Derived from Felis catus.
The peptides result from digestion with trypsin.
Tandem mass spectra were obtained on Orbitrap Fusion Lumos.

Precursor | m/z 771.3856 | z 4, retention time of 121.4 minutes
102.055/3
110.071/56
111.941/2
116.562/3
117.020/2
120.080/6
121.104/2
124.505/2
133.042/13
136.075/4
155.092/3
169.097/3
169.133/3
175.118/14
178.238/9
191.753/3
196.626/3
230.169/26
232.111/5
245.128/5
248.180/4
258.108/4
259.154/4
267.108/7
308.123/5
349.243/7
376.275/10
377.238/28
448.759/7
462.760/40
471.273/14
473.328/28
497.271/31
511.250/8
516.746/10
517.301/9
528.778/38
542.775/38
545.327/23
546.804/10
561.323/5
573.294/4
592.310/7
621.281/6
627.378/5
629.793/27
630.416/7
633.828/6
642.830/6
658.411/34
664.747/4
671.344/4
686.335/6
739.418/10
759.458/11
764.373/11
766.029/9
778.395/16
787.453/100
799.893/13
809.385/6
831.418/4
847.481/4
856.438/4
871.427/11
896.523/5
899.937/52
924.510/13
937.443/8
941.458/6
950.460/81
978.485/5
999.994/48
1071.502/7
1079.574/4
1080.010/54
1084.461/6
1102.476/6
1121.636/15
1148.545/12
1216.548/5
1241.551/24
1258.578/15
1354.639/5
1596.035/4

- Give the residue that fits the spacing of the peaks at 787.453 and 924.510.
  With a residue mass of 137.059, histidine (H) matches the gap of 137.057.

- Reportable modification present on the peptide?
  Yes. On the peptide: a TMT 6/10/11-plex tag on the N-terminus and carbamidomethylation on C7.

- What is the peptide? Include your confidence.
  (tmt)-FPALEHC(cam)VTGGEALLPEEQEEWRR
Certainty: 0.99
Competing matches: n/a

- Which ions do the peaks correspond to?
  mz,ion
175.118,y1
517.301,y3
259.154,y3²⁺
516.746,y7²⁺
1258.578,y9
629.793,y9²⁺
686.335,y10²⁺
778.395,y12²⁺
871.427,y14²⁺
899.937,y15²⁺
950.460,y16²⁺
999.994,y17²⁺
1080.010,y18²⁺
1148.545,y19²⁺
766.029,y19³⁺
377.238,b1
545.327,b3
658.411,b4
787.453,b5
924.510,b6
462.760,b6²⁺
542.775,b7²⁺
592.310,b8²⁺
642.830,b9²⁺
671.344,b10²⁺
764.373,b12²⁺
799.893,b13²⁺
856.438,b14²⁺
1241.551,y9-NH3
621.281,y9-NH3²⁺
1354.639,y10-NH3
941.458,y16-H2O²⁺
1071.502,y18-NH3²⁺
633.828,b9-H2O²⁺
349.243,a1
630.416,a4
759.458,a5
896.523,a6
169.097,int. PA
258.108,int. EQ
267.108,int. EH
102.055,immonium E
110.071,immonium H
120.080,immonium F
133.042,immonium C(cam)
230.169,cleaved tag

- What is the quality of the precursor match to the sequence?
  Compared with the calculated m/z (771.3868), the error amounts to -1.6 ppm.